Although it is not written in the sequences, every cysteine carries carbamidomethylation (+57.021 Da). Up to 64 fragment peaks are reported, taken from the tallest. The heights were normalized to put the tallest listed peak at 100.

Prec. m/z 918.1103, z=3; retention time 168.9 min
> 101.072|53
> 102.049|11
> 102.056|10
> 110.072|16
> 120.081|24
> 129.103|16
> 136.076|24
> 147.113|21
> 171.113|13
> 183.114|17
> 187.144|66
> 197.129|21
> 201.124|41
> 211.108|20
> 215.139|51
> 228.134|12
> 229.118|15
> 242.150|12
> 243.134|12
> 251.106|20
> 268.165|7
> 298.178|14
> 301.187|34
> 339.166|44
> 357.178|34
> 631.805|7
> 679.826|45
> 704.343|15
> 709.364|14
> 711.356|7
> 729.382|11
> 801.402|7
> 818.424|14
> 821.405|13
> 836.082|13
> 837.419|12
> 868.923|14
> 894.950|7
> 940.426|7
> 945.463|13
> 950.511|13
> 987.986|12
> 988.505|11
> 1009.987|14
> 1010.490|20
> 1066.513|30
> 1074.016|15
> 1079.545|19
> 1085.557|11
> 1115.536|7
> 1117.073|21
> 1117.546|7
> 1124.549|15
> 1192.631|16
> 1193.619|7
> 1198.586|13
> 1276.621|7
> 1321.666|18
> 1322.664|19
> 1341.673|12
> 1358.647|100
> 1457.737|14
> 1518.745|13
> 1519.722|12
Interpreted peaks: 147.113 y1 | 1010.490 y8 | 1124.549 y9 | 1358.647 y11 | 679.826 y11++ | 1457.737 y12 | 945.463 y16++ | 1009.987 y17++ | 1066.513 y18++ | 1117.073 y19++ | 1198.586 y20++ | 229.118 b2 | 357.178 b3 | 129.103 y1-H2O | 211.108 b2-H2O | 339.166 b3-H2O | 102.056 a1 | 201.124 a2 | 171.113 int(AV) | 197.129 int(VP) | 228.134 int(VQ) | 243.134 int(LE) | 268.165 int(AVP) | 101.072 imm. Q | 110.072 imm. H | 136.076 imm. Y
Peptide matches:
1. EVQYTLEM(+15.99)ITAVPHNESAWNYLK, 0.99
Formula: C124H186N30O39S | Share of listed intensity explained: 52% | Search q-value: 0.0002 | Source protein: Protein farnesyltransferase/geranylgeranyltransferase type-1 subunit alpha (FNTA, A0A8V0YNE3) | Protein positions: 303-325 | Species: Gallus gallus
Probably co-isolated: TLQGLEIELQSQLSM(+15.99)K (2+, m/z 917.48): 215.139 b2 | 837.419 y7 | 1079.545 y9 | 1192.631 y10 | 1321.666 y11

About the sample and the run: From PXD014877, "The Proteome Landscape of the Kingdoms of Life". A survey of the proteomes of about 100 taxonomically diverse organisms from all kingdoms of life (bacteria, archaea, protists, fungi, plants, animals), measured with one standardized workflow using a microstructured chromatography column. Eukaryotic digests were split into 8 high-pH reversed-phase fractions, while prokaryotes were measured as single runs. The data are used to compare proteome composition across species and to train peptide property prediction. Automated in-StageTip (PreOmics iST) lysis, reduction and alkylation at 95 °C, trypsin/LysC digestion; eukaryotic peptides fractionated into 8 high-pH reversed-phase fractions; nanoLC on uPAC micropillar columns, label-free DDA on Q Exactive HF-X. The peptides come from proteins digested with trypsin. Precursor fragmentation: HCD.